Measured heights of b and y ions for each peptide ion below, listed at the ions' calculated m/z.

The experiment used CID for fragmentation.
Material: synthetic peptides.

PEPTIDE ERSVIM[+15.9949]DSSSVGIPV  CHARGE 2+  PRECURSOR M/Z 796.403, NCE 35
286.1510 4 b2
328.2231 1 y3
373.1830 3 b3
385.2445 20 y4
424.2025 1 b7++
467.7186 4 b8++
472.2514 6 b4
484.3130 9 y5
511.2346 5 b9++
554.7506 5 b10++
571.3450 3 y6
585.3355 23 b5
604.2848 7 b11++
632.7955 157 b12++
658.3770 11 y7
689.3376 643 b13++
732.3709 35 b6
737.8640 133 b14++
847.3978 13 b7
860.4360 3 y9
934.4299 14 b8
1007.4714 13 y10
1021.4619 12 b9
1108.4939 21 b10
1120.5554 5 y11
1207.5624 84 b11
1219.6239 4 y12
1264.5837 23 b12
1306.6559 2 y13
1377.6678 999 b13

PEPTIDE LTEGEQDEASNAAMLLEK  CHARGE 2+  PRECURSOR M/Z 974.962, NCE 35
276.1554 30 y2
344.1816 24 b3
389.2395 327 y3
401.2031 21 b4
502.3235 406 y4
524.2788 20 y10++
530.2457 82 b5
633.3640 384 y5
646.3135 10 y12++
658.3043 310 b6
704.4011 394 y6
710.3428 27 y13++
773.3312 221 b7
775.4382 300 y7
803.3749 47 y15++
867.8962 452 y16++
889.4811 366 y8
902.3738 241 b8
918.4200 141 y17++
973.4109 2 b9
976.5132 5 y9
1047.5503 999 y10
1060.4429 78 b10
1174.4858 80 b11
1176.5929 594 y11
1245.5229 183 b12
1291.6199 771 y12
1316.5601 175 b13
1419.6785 425 y13
1447.6006 214 b14
1548.7211 56 y14
1560.6846 258 b15
1605.7424 263 y15
1673.7687 116 b16
1734.7850 25 y16
1802.8113 74 b17

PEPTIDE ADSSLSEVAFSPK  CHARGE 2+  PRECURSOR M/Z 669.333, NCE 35
244.1656 143 y2
274.1034 25 b3
331.1976 937 y3
361.1354 15 b4
389.2107 2 y7++
474.2195 240 b5
478.2660 335 y4
489.2687 7 y9++
532.7848 13 y10++
549.3031 329 y5
561.2515 66 b6
576.3008 148 y11++
633.8143 17 y12++
648.3715 196 y6
690.2941 60 b7
777.4141 249 y7
789.3625 153 b8
860.3996 254 b9
864.4462 999 y8
977.5302 206 y9
1007.4680 829 b10
1064.5623 106 y10
1094.5000 192 b11
1151.5942 97 y11
1191.5529 9 b12
1266.6212 1 y12

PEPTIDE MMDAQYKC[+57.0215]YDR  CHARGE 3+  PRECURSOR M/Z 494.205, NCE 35
145.5766 1 y2++
175.1190 18 y1
227.1082 5 y3++
263.0883 76 b2
290.1459 4 y2
307.1236 9 y4++
371.1711 13 y5++
378.1152 21 b3
434.6882 5 b7++
449.1523 8 b4
452.7027 19 y6++
453.2092 25 y3
552.2505 157 y8++
577.2109 9 b5
596.2352 4 b9++
609.7640 23 y9++
613.2399 38 y4
653.7487 19 b10++
675.2843 999 y10++
740.2742 10 b6
741.3348 12 y5
868.3692 2 b7
904.3982 6 y6
1028.3998 1 b8
1032.4568 1 y7
1103.4939 1 y8

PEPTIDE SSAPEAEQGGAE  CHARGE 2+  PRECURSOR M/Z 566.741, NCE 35
175.0713 10 b2
219.0975 50 y2
246.1084 79 b3
276.1190 18 y3
333.1405 190 y4
343.1612 17 b4
461.1991 862 y5
472.2038 497 b5
543.2409 961 b6
590.2416 999 y6
661.2787 649 y7
672.2835 658 b7
790.3214 12 y8
800.3421 282 b8
857.3635 46 b9
887.3741 591 y9
914.3850 50 b10
958.4113 2 y10
985.4221 224 b11

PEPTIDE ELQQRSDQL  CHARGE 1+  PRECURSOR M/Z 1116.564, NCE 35
371.1925 2 b3
499.2511 5 b4
618.3206 8 y5
655.3522 60 b5
742.3842 17 b6
746.3792 13 y6
857.4112 999 b7
874.4377 30 y7
985.4697 107 b8
987.5218 187 y8

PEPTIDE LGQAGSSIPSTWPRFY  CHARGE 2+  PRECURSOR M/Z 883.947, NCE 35
299.1714 8 b3
329.1496 1 y2
370.2085 10 b4
427.2299 8 b5
485.2507 8 y3
514.2620 8 b6
527.2612 2 y8++
582.3035 276 y4
601.2940 13 b7
627.3193 1 y10++
699.3461 3 y12++
714.3781 104 b8
719.8755 10 b14++
734.8646 2 y13++
768.3828 107 y5
793.4097 56 b15++
798.8939 14 y14++
811.4308 5 b9
827.4046 6 y15++
869.4304 20 y6
898.4629 6 b10
956.4625 21 y7
999.5106 25 b11
1053.5153 999 y8
1166.5994 62 y9
1185.5898 76 b12
1253.6313 46 y10
1282.6426 3 b13
1340.6633 31 y11
1397.6848 47 y12
1438.7438 2 b14
1468.7219 22 y13
1596.7805 1 y14

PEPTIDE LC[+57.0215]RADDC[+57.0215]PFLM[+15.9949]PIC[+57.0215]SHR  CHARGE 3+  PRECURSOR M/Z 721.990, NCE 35
251.1337 5 b4++
274.1220 7 b2
280.1239 14 y4++
312.1779 23 y2
366.1607 10 b6++
385.1923 149 y6++
399.2099 56 y3
430.2231 25 b3
446.1760 45 b7++
458.7100 95 y7++
494.7024 40 b8++
501.2602 40 b4
515.2521 89 y8++
559.2405 189 y4
568.2366 179 b9++
588.7863 51 y9++
616.2872 105 b5
624.7786 278 b10++
637.3126 205 y10++
672.3246 123 y5
698.2963 339 b11++
731.3141 173 b6
746.8227 22 b12++
769.3774 999 y6
774.8414 40 y12++
803.3647 49 b13++
832.3549 59 y13++
867.8735 48 y14++
883.3801 62 b14++
891.3447 155 b7
916.4128 384 y7
945.9240 65 y15++
988.3975 39 b8
995.4255 58 b16++
1029.4968 108 y8
1135.4659 138 b9
1176.5653 26 y9
1248.5500 99 b10
1273.6180 14 y10
1395.5854 90 b11

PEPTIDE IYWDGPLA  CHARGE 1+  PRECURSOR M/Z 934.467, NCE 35
277.1547 21 b2
300.1918 51 y3
357.2133 138 y4
463.2340 24 b3
472.2402 157 y5
578.2609 178 b4
635.2824 143 b5
658.3195 469 y6
732.3351 85 b6
821.3828 45 y7
845.4192 999 b7

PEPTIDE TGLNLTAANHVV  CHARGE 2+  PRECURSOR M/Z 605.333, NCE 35
217.1547 19 y2
272.1605 76 b3
354.2136 80 y3
356.1928 3 y7++
386.2034 121 b4
412.7349 4 y8++
468.2565 169 y4
469.7563 45 y9++
497.2592 411 b10++
499.2875 327 b5
526.2984 82 y10++
539.2936 378 y5
546.7935 467 b11++
610.3307 297 y6
671.3723 103 b7
711.3784 999 y7
742.4094 61 b8
824.4625 282 y8
856.4523 37 b9
938.5054 356 y9
993.5112 103 b10
1051.5895 19 y10
1092.5796 10 b11
1108.6110 7 y11

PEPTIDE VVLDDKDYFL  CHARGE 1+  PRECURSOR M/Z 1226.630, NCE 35
427.2551 13 b4
442.2336 1 y3
542.2820 81 b5
557.2606 5 y4
670.3770 96 b6
685.3555 78 y5
785.4039 341 b7
800.3825 160 y6
915.4094 96 y7
948.4673 789 b8
1028.4935 169 y8
1095.5356 999 b9
1127.5619 14 y9

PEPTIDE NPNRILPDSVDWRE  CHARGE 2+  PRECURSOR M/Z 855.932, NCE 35
304.1616 6 y2
326.1459 42 b3
403.2376 1 b7++
460.7511 1 b8++
482.2470 24 b4
490.2408 788 y3
502.2276 3 y8++
504.2671 2 b9++
595.3311 22 b5
605.2678 8 y4
611.3148 5 b11++
615.3117 1 y10++
693.3622 30 y11++
704.3362 9 y5
704.3544 9 b12++
708.4152 79 b6
750.3837 78 y12++
782.4050 88 b13++
791.3682 475 y6
798.9101 31 y13++
805.4679 10 b7
906.3952 10 y7
920.4948 466 b8
1003.4479 75 y8
1007.5269 10 b9
1106.5953 20 b10
1116.5320 32 y9
1221.6222 999 b11
1229.6161 35 y10
1385.7172 1 y11
1407.7015 11 b12
1563.8026 1 b13
1596.8129 1 y13

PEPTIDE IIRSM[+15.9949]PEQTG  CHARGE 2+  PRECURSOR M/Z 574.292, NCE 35
177.0870 70 y2
227.1754 47 b2
305.1456 59 y3
309.1756 1 b5++
357.7020 2 b6++
383.2765 142 b3
422.2233 33 b7++
434.1881 5 y4
461.2084 1 y8++
470.3085 18 b4
486.2526 522 b8++
517.7504 11 y9++
531.2409 611 y5
536.7764 999 b9++
617.3439 804 b5
678.2763 16 y6
714.3967 15 b6
765.3083 86 y7
843.4393 226 b7
921.4095 217 y8
971.4979 384 b8
1034.4935 9 y9

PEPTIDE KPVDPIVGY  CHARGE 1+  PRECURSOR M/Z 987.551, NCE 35
325.2234 144 b3
338.1711 92 y3
440.2504 999 b4
451.2551 20 y4
537.3031 44 b5
548.3079 844 y5
650.3872 330 b6
663.3348 165 y6
749.4556 823 b7
762.4033 97 y7
806.4771 239 b8
859.4560 88 y8